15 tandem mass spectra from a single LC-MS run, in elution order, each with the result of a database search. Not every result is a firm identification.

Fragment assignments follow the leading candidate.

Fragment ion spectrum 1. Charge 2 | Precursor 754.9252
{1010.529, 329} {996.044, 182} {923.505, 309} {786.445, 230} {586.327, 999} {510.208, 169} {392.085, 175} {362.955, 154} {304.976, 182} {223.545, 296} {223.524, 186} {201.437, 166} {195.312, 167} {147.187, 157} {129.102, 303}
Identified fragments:
y5 586.327
y7 786.445
y8 923.505
y9 1010.529
Sequences that fit:
1. KKLESHTVPVQSR (prob. 90%)
Error: -7.4 ppm
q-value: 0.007

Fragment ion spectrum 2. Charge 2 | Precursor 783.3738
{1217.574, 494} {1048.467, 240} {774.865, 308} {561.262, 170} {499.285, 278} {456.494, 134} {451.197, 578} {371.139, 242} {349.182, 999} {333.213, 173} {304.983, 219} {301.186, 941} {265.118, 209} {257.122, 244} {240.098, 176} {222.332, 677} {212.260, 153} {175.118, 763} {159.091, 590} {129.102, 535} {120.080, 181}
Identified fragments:
y1 175.118
y3 349.182
y5 561.262
b2 257.122
b10 1217.574
y9-NH3 1048.467
b2-NH3 240.098
b3-NH3 371.139
parent-NH3²⁺ 774.865
F immonium 120.080
Sequences that fit:
1. QQMIFSNRPDSSR (prob. 90%)
Error: -5.5 ppm
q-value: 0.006

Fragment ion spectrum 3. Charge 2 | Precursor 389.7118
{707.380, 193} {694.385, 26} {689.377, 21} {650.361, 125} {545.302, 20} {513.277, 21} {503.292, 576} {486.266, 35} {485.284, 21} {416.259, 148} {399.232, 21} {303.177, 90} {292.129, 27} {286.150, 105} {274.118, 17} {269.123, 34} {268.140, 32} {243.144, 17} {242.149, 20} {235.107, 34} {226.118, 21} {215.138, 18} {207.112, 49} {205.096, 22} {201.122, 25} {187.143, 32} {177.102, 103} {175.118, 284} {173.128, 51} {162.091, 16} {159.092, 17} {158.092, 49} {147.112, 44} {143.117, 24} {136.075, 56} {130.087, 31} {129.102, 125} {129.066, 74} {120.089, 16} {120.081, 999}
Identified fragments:
y1 175.118
y2 303.177
y3 416.259
y4 503.292
y5 650.361
y6 707.380
b2 129.066
y1-NH3 158.092
y2-NH3 286.150
y3-NH3 399.232
y4-H2O 485.284
y4-NH3 486.266
y4-H2O²⁺ 243.144
y6-H2O 689.377
int SL-CO 173.128
int GF-CO 177.102
int SL 201.122
int GF 205.096
int FS-CO 207.112
int FS 235.107
int LQ 242.149
int GFS-H2O 274.118
int GFS 292.129
F immonium 120.081
Sequences that fit:
1. AGFSLQR (prob. 99%)
Error: -5.5 ppm
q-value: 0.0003

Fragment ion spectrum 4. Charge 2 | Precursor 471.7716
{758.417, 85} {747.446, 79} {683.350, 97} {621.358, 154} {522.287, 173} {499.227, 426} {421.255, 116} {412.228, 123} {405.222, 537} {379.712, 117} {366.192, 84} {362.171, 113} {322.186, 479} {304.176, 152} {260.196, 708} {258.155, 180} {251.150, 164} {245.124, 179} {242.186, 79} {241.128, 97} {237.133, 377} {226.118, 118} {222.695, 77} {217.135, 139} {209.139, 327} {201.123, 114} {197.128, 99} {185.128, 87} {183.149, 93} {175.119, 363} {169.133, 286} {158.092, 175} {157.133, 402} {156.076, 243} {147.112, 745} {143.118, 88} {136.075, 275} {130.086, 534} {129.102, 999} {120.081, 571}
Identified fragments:
y1 147.112
y2 260.196
y4 522.287
y5 621.358
y6 758.417
y6²⁺ 379.712
b2 185.128
b3 322.186
b4 421.255
b6 683.350
y1-H2O 129.102
y1-NH3 130.086
y2-H2O 242.186
b3-H2O 304.176
a2 157.133
int HV-CO 209.139
int HV 237.133
int IH 251.150
int VFD 362.171
int HVFD 499.227
F immonium 120.081
Sequences that fit:
1. AIHVFDLK (prob. 99%)
Error: -5.1 ppm
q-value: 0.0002

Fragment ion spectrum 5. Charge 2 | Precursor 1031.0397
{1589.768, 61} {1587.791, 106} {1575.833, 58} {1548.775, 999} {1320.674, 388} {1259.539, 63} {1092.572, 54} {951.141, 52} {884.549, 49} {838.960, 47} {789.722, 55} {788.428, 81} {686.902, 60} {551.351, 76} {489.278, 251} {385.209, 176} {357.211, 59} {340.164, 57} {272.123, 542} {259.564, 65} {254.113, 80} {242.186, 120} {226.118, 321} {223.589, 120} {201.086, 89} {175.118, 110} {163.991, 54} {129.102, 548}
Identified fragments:
y1 175.118
y12 1320.674
y14 1548.775
b2 201.086
b3 272.123
b4 385.209
b3-H2O 254.113
a4 357.211
int LK 242.186
Sequences that fit:
1. EAALKPMPATNNTATLYVR (prob. 90%)
Error: -3.7 ppm
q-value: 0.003

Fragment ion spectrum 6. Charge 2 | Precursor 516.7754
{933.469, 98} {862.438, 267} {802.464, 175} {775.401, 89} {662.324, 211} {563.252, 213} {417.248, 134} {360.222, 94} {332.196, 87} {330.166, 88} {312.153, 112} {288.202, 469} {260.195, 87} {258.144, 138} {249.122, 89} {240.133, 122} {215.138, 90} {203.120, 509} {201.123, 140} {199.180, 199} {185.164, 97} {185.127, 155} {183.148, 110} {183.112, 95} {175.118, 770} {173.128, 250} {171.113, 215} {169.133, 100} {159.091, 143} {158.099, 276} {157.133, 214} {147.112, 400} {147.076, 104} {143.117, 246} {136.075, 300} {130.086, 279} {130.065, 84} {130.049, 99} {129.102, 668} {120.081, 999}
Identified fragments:
y1 175.118
y4 563.252
y5 662.324
y6 775.401
y7 862.438
y8 933.469
b2 171.113
b3 258.144
b3-H2O 240.133
a2 143.117
W immonium 159.091
Sequences that fit:
1. VASLVSWDR (prob. 99%)
Error: -3.6 ppm
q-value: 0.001

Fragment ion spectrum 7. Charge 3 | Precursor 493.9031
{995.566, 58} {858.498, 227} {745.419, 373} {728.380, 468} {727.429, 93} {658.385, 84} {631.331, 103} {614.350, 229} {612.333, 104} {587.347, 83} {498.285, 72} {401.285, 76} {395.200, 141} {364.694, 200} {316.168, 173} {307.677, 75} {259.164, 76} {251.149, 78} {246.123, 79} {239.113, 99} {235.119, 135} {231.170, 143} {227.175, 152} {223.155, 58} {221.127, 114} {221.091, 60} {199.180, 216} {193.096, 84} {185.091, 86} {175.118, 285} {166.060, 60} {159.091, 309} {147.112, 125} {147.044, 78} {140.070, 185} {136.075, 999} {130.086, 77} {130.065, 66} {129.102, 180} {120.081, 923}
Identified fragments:
y1 175.118
y3 395.200
y5 631.331
y5²⁺ 316.168
y6 728.380
y6²⁺ 364.694
int GY-CO 193.096
int GY 221.091
int PH 235.119
F immonium 120.081
Y immonium 136.075
W immonium 159.091
Sequences that fit:
1. ETFTSWPHVGYR (prob. 90%)
Error: -4.6 ppm
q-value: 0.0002

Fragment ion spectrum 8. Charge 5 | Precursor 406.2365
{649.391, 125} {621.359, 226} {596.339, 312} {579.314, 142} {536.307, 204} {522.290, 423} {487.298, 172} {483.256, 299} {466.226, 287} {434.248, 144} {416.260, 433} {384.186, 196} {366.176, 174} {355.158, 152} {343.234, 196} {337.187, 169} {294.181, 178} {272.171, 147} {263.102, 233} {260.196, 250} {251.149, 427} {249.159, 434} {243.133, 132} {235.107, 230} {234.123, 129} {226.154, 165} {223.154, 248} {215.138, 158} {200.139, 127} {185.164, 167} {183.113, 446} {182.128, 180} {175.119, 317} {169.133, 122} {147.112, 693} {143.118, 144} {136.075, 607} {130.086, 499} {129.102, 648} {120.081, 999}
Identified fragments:
y1 147.112
y3 343.234
y11³⁺ 434.248
y1-H2O 129.102
y1-NH3 130.086
b4-H2O 384.186
b6-H2O 596.339
a2 200.139
Sequences that fit:
1. QVSSLVLHIEEAHKLPVK (prob. 60%)

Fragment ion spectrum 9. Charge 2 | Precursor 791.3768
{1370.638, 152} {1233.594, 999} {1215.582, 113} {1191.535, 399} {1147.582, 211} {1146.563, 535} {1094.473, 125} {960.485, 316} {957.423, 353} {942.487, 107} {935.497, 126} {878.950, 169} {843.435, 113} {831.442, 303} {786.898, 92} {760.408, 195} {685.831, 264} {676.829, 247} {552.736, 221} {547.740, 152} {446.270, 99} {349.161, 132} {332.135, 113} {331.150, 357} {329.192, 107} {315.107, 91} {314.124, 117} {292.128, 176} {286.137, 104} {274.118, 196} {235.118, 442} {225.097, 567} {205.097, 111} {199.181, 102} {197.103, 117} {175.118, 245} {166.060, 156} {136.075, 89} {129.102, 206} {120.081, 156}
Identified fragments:
y1 175.118
y4 446.270
y6 760.408
y7 831.442
y8 960.485
y9 1146.563
y10 1233.594
y11²⁺ 685.831
b3 349.161
y10-H2O 1215.582
y11-H2O²⁺ 676.829
b3-H2O 331.150
b3-NH3 332.135
int HS-CO 197.103
int HS 225.097
int PH 235.118
int SW 274.118
Sequences that fit:
1. NPHSWEAWQTLGR (prob. 99%)
Error: -5.9 ppm
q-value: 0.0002

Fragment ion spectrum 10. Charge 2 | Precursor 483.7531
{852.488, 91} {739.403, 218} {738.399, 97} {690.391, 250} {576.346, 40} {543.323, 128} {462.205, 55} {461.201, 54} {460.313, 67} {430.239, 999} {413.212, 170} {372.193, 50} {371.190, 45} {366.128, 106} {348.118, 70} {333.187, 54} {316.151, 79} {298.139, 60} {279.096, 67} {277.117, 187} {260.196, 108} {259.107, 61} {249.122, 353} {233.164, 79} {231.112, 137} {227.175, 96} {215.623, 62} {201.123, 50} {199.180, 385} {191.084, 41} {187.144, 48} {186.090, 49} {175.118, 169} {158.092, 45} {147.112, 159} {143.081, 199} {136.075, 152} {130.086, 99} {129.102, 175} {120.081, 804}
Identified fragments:
y1 175.118
y3 333.187
y4 430.239
y4²⁺ 215.623
y5 543.323
y6 690.391
b2 277.117
y1-NH3 158.092
y4-NH3 413.212
b2-H2O 259.107
a2 249.122
F immonium 120.081
Sequences that fit:
1. EFFIPGTR (prob. 99%)
Error: -5.6 ppm
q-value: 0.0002

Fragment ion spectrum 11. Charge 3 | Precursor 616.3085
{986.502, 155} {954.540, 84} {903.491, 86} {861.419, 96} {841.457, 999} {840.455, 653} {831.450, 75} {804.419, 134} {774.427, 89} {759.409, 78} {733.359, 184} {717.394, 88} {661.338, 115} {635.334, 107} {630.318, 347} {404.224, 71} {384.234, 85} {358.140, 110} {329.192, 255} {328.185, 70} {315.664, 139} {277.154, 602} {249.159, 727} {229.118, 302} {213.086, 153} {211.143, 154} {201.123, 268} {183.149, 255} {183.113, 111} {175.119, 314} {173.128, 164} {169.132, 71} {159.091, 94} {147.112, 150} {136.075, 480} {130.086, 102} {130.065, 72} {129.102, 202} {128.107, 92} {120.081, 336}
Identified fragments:
y1 175.119
y5 661.338
y6 774.427
y8 986.502
b3 384.234
b6 733.359
b7 861.419
F immonium 120.081
W immonium 159.091
Sequences that fit:
1. RLNFSDQPDLAQWTR (prob. 90%)
Error: -4.6 ppm
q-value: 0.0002
Further peaks fit a co-eluting peptide: VEVVSPLSSWK, charge 2, m/z 615.84; its peaks: y1 147.112, b2 229.118, b3 328.185, y6 717.394, y7 804.419, y8 903.491

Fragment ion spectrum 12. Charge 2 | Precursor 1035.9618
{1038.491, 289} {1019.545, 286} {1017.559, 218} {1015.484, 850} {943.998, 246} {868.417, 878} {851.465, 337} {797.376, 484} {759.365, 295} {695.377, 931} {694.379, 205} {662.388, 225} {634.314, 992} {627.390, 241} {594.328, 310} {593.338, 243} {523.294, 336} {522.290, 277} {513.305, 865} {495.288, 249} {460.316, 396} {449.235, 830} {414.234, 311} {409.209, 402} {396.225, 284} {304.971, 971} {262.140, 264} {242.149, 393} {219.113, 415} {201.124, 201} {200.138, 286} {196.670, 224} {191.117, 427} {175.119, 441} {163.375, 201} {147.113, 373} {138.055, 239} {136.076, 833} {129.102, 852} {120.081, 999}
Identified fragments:
y1 147.113
y5 449.235
y7 634.314
y8 797.376
y9 868.417
y10 1015.484
b2 219.113
y1-H2O 129.102
a2 191.117
F immonium 120.081
Y immonium 136.076
Sequences that fit:
1. AFEGYNTC(cam)LFAYGQTGSGK (prob. 90%)
Error: -3.0 ppm
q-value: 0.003

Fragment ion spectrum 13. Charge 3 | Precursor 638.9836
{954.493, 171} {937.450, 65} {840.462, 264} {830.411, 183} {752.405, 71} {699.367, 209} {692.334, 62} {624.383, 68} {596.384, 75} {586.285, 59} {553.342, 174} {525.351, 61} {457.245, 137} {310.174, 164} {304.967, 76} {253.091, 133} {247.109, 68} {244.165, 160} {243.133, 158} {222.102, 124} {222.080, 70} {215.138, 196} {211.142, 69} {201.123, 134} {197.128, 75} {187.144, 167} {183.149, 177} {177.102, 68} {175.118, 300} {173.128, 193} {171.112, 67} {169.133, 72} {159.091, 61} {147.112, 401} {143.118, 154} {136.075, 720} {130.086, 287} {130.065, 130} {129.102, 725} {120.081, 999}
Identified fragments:
y1 147.112
y2 310.174
y3 457.245
y4 586.285
y5 699.367
y6 830.411
b5 553.342
b6 624.383
b8 840.462
b9 954.493
y1-H2O 129.102
y1-NH3 130.086
b3-H2O²⁺ 175.118
a5 525.351
a6 596.384
int VA-CO 143.118
int VA 171.112
int LS-CO 173.128
int PL-CO 183.149
int LS 201.123
int PL 211.142
int LE-CO 215.138
int LE 243.133
F immonium 120.081
Y immonium 136.075
Sequences that fit:
1. RPLSVATDNMMLEFYK (prob. 99%)
Error: -4.7 ppm
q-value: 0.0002

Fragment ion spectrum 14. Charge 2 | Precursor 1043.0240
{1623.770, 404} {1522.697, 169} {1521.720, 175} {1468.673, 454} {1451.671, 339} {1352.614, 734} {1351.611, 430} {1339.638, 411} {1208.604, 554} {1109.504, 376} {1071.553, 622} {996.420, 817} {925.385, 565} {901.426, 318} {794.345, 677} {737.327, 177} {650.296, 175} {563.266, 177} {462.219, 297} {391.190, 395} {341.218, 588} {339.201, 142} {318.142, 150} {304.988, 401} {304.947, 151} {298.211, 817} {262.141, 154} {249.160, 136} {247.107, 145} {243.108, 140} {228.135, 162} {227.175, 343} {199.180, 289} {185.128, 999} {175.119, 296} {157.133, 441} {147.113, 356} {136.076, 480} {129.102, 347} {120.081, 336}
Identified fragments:
y1 175.119
y7 901.426
y9 1071.553
y10 1208.604
y11 1339.638
y12 1468.673
b2 227.175
b3 341.218
y12-NH3 1451.671
a2 199.180
Y immonium 136.076
Sequences that fit:
1. LINYIEMHGLYTEGIYR (prob. 99%)
Error: -3.2 ppm
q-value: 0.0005

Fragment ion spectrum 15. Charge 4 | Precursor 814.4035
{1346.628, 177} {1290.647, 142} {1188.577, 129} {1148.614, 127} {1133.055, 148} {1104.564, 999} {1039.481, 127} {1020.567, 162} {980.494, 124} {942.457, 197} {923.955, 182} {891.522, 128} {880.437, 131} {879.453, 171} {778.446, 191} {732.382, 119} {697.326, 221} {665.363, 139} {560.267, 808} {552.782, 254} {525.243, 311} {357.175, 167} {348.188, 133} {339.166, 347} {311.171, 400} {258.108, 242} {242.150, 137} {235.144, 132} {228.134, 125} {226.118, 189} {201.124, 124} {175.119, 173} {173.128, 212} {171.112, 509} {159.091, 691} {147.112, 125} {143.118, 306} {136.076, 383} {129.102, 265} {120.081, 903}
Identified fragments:
y1 147.112
y3 348.188
y5 560.267
y6 697.326
y9 1039.481
y16²⁺ 880.437
y17²⁺ 923.955
y18²⁺ 980.494
y21²⁺ 1133.055
b2 171.112
b3 242.150
b4 357.175
y1-H2O 129.102
y22-NH3²⁺ 1188.577
b4-H2O 339.166
a2 143.118
int TV-CO 173.128
int TV 201.124
int VQ 228.134
int AAD 258.108
F immonium 120.081
Sequences that fit:
1. VAADASFTVQSAFLSNSVLGHLENVHPDNSK (prob. 90%)
Error: -4.8 ppm
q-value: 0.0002

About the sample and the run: Species: Mus musculus. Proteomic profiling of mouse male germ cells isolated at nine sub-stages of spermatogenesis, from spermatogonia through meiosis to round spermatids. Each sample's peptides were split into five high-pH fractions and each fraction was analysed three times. Digestion enzyme: trypsin. MS2 spectra: HCD, acquired on Q Exactive HF.